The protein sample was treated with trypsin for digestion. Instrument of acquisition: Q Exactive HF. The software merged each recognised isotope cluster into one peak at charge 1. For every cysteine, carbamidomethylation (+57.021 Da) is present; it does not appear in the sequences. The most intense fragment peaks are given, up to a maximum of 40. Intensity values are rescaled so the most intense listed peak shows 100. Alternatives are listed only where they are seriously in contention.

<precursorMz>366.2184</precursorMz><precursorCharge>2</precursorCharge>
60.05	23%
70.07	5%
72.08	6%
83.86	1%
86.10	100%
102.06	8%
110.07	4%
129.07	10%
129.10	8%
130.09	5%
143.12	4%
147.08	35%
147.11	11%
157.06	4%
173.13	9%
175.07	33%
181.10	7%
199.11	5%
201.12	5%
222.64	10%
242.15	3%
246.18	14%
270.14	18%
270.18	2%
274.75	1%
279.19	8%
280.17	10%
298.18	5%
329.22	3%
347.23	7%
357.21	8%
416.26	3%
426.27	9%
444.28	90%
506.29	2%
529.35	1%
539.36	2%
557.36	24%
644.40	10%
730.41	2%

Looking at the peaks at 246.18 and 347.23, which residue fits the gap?
The observed gap, 101.05, agrees with the residue mass of threonine (T), 101.05.

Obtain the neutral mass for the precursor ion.
(m/z − 1.00728) × 2 = 730.422 Da.

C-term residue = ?
Lysine, written K.

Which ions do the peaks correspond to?
60.05 = a1+, 70.07 = P immonium, 72.08 = V immonium, 86.10 = L/I immonium, 129.10 = y1-H2O+, 130.09 = y1-NH3+, 147.08 = a2+, 147.11 = y1+, 157.06 = b2-H2O+, 173.13 = internal SL-CO, 175.07 = b2+, 181.10 = internal PT-H2O, 199.11 = internal PT, 201.12 = internal SL, 222.64 = y4++, 246.18 = y2+, 270.14 = b3-H2O+, 270.18 = y5-H2O++, 279.19 = y5++, 280.17 = internal SLP-H2O, 298.18 = internal SLP, 329.22 = y3-H2O+, 347.23 = y3+, 357.21 = prec-H2O++, 426.27 = y4-H2O+, 444.28 = y4+, 539.36 = y5-H2O+, 557.36 = y5+, 644.40 = y6+

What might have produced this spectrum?
SSLPTVK
Estimated probability: 99%
Other contenders: none

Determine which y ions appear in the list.
y1, y2, y3, y4, y5 and y6.